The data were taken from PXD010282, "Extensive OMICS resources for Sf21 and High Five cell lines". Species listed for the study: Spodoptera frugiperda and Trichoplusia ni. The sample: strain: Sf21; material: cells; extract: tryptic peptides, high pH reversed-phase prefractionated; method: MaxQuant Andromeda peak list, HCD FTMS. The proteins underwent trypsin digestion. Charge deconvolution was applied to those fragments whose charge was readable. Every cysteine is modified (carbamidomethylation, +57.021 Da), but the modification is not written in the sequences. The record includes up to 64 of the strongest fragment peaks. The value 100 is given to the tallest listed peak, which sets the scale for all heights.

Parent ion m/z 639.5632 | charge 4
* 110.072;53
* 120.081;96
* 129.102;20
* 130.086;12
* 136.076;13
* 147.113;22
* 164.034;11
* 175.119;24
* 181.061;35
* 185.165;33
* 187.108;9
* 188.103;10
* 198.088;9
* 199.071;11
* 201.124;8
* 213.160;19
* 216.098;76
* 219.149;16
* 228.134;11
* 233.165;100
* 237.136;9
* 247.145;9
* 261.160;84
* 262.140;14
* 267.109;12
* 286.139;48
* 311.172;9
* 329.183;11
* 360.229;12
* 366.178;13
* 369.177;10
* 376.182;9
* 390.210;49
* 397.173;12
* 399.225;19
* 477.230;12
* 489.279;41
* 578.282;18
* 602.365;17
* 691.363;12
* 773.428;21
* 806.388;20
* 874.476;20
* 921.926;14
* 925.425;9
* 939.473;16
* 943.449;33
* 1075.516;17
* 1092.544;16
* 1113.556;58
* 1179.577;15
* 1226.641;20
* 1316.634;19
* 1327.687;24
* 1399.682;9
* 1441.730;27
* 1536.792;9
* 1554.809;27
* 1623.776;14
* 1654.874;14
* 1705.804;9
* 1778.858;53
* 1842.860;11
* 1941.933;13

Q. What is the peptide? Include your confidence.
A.
1) SQADVIVHEIM[Oxidation]HSW[Dioxidation]TGNLVTNR	90%

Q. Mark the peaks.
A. 110.072 imm H, 175.119 y(1), 188.103 a(2), 198.088 b(2)-H2O, 199.071 b(2)-NH3, 216.098 b(2), 286.139 internal-ADV, 366.178 internal-VHE, 390.210 y(3), 399.225 internal-ADVI, 489.279 y(4), 602.365 y(5), 773.428 y(7), 874.476 y(8), 921.926 y(15)++, 1075.516 y(9)-NH3, 1092.544 y(9), 1179.577 y(10), 1316.634 y(11), 1399.682 y(12)-CH4SO, 1705.804 y(14), 1778.858 y(15)-CH4SO, 1842.860 y(15), 1941.933 y(16)

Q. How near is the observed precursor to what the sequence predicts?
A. Calculated m/z 639.5631 implies an error of +0.1 ppm.

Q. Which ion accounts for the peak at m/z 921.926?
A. m/z 921.926 is assigned as y(15)++, that is, the last 15 residues (HEIMHSWTGNLVTNR), charge 2+.

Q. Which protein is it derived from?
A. Leukotriene A-4 hydrolase isoform X1 (LOC118266432, A0A9R0EHW0, Spodoptera frugiperda), residues 354 to 375.